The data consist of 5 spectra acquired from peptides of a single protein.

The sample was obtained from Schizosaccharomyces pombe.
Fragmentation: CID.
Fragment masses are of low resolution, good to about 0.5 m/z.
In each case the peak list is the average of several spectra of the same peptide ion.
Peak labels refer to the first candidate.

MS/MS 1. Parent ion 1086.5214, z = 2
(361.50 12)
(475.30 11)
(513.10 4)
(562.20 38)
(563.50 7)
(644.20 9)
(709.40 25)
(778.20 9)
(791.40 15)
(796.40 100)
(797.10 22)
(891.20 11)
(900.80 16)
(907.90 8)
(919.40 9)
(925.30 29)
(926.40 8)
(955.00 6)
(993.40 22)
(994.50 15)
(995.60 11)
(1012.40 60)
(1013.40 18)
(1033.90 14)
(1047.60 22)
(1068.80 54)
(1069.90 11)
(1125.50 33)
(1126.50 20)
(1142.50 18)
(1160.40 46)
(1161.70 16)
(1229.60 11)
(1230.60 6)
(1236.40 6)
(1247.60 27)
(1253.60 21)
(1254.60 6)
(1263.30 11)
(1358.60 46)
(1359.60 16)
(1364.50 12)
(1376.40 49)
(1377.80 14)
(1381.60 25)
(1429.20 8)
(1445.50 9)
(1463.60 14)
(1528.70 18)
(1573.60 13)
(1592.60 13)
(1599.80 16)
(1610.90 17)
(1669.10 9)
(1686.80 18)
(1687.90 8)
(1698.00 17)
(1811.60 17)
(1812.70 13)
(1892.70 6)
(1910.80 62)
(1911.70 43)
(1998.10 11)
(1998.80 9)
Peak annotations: 475.30 -> y4; 562.20 -> y5 +S; 709.40 -> y6 +F; 796.40 -> y7 +S; 925.30 -> y8 +E; 1012.40 -> y9 +S; 1125.50 -> y10 +L; 563.50 -> y10^2; 1253.60 -> y11 +Q; 1381.60 -> y12 +Q; 1528.70 -> y13 +F; 1599.80 -> y14 +A; 1686.80 -> y15 +S; 993.40 -> y17^2 +WI; 644.20 -> b6; 791.40 -> b7 +F; 919.40 -> b8 +Q; 1160.40 -> b10 +QL; 1247.60 -> b11 +S; 1376.40 -> b12 +E; 1463.60 -> b13 +S; 1910.80 -> b17; 1236.40 -> y11-NH3; 1364.50 -> y12-NH3; 1142.50 -> b10-H2O; 1229.60 -> b11-H2O; 1358.60 -> b12-H2O; 1592.60 -> b14-H2O; 1892.70 -> b17-H2O; 926.40 -> y8 M+1; 1013.40 -> y9 M+1; 1126.50 -> y10 M+1; 1254.60 -> y11 M+1; 1687.90 -> y15 M+1; 1911.70 -> b17 M+1
Sequence: DAWISAFQQLSESFSNVSR
Assignment confidence: 0.99

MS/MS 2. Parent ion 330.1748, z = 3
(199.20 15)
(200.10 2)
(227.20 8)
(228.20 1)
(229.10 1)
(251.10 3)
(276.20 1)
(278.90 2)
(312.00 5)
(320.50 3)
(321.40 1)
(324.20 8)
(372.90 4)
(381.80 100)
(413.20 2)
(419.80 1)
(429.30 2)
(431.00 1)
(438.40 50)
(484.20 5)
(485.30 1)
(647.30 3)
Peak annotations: 484.20 -> y4; 647.30 -> y5 +Y; 381.80 -> y6^2 +D; 438.40 -> y7^2 +I; 227.20 -> b2 +II; 372.90 -> y6-H2O^2; 199.20 -> a2; 485.30 -> y4 M+1
Sequence: IIDYAHEK
Assignment confidence: 0.99

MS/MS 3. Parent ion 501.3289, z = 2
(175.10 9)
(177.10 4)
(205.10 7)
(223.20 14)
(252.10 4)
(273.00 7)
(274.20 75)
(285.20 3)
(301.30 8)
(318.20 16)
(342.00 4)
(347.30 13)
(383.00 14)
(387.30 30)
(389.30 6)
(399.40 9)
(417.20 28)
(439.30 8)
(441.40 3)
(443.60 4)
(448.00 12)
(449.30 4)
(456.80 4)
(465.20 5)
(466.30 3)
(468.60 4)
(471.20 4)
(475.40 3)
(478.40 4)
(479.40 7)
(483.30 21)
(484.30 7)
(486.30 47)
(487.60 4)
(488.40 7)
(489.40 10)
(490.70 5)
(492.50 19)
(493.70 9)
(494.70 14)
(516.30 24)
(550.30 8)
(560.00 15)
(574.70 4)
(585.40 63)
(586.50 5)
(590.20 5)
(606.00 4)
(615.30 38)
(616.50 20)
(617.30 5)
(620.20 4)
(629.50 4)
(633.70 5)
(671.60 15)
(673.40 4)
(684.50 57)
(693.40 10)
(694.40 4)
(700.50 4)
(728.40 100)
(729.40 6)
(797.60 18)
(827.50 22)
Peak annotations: 175.10 -> y1 +R; 274.20 -> y2 +V; 387.30 -> y3 +L; 486.30 -> y4 +V; 585.40 -> y5 +V; 684.50 -> y6 +V; 797.60 -> y7 +I; 399.40 -> y7^2; 205.10 -> b2 +GF; 318.20 -> b3 +I; 417.20 -> b4 +V; 516.30 -> b5 +V; 615.30 -> b6 +V; 728.40 -> b7 +L; 827.50 -> b8 +V; 177.10 -> a2; 700.50 -> a7; 492.50 -> precursor-H2O^2; 586.50 -> y5 M+1; 729.40 -> b7 M+1
Sequence: GFIVVVLVR
Assignment confidence: 0.99

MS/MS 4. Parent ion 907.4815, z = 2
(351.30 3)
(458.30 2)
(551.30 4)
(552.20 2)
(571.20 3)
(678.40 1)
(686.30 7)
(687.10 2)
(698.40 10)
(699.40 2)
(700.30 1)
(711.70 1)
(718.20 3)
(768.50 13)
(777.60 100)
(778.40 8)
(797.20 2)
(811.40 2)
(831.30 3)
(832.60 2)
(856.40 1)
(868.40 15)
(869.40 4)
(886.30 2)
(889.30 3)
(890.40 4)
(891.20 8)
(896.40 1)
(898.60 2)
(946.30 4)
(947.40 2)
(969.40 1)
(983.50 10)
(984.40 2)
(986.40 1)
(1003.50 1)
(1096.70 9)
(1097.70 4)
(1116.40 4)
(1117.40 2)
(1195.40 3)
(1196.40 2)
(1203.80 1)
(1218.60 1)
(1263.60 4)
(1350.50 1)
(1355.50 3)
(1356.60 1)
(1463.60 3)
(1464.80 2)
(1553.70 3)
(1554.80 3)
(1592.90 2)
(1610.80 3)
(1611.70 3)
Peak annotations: 351.30 -> y3 +FGK; 551.30 -> y5 +SL; 698.40 -> y6 +F; 811.40 -> y7 +I; 868.40 -> y8 +G; 983.50 -> y9 +D; 1096.70 -> y10 +I; 1195.40 -> y11 +V; 1355.50 -> y12 +C[Carbamidomethyl]; 1553.70 -> y14 +PT; 777.60 -> y14^2; 718.20 -> b6; 831.30 -> b7 +I; 946.30 -> b8 +D; 1116.40 -> b10 +GI; 1263.60 -> b11 +F; 1463.60 -> b13 +SL; 1610.80 -> b14 +F; 768.50 -> y14-H2O^2; 1592.90 -> b14-H2O; 552.20 -> y5 M+1; 699.40 -> y6 M+1; 869.40 -> y8 M+1; 947.40 -> b8 M+1; 984.40 -> y9 M+1; 1097.70 -> y10 M+1; 1117.40 -> b10 M+1; 1196.40 -> y11 M+1; 1356.60 -> y12 M+1; 1554.80 -> y14 M+1; 1611.70 -> b14 M+1
Sequence: FLPTC[Carbamidomethyl]VIDGIFSLFGK
Assignment confidence: 0.99

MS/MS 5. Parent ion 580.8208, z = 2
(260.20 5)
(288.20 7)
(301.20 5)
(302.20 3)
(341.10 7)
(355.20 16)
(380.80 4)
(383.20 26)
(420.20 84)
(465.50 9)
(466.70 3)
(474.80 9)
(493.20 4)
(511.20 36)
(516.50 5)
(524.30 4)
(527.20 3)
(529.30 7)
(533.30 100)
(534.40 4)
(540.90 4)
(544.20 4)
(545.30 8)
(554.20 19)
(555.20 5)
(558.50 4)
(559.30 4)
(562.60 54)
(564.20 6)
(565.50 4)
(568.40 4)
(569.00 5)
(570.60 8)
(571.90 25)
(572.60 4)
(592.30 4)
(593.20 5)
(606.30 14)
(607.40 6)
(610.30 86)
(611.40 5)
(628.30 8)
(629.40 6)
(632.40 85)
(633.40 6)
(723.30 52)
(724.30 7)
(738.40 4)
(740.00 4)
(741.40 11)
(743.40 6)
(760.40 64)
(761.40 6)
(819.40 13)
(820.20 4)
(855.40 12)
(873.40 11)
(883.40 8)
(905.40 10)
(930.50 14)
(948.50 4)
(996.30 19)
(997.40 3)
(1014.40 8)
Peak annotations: 260.20 -> y2 +IK; 420.20 -> y3 +C[Carbamidomethyl]; 533.30 -> y4 +I; 632.40 -> y5 +V; 760.40 -> y6 +Q; 873.40 -> y7 +L; 930.50 -> y8 +G; 288.20 -> b3 +ETG; 529.30 -> b5 +LQ; 628.30 -> b6 +V; 741.40 -> b7 +I; 1014.40 -> b9 +C[Carbamidomethyl]I; 743.40 -> y6-NH3; 383.20 -> b4-H2O; 511.20 -> b5-H2O; 610.30 -> b6-H2O; 723.30 -> b7-H2O; 883.40 -> b8-H2O; 571.90 -> precursor-H2O^2; 534.40 -> y4 M+1; 633.40 -> y5 M+1; 761.40 -> y6 M+1
Sequence: ETGLQVIC[Carbamidomethyl]IK
Assignment confidence: 0.99

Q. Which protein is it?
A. UPF0744 protein C106.03 (SPBC106.03, Q9URV8).

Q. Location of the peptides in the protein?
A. IIDYAHEK (21-28), GFIVVVLVR (116-124), DAWISAFQQLSESFSNVSR (193-211), ETGLQVICIK (259-268), FLPTCVIDGIFSLFGK (330-345).

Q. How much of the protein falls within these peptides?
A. 17% of the sequence (62 out of 357 residues).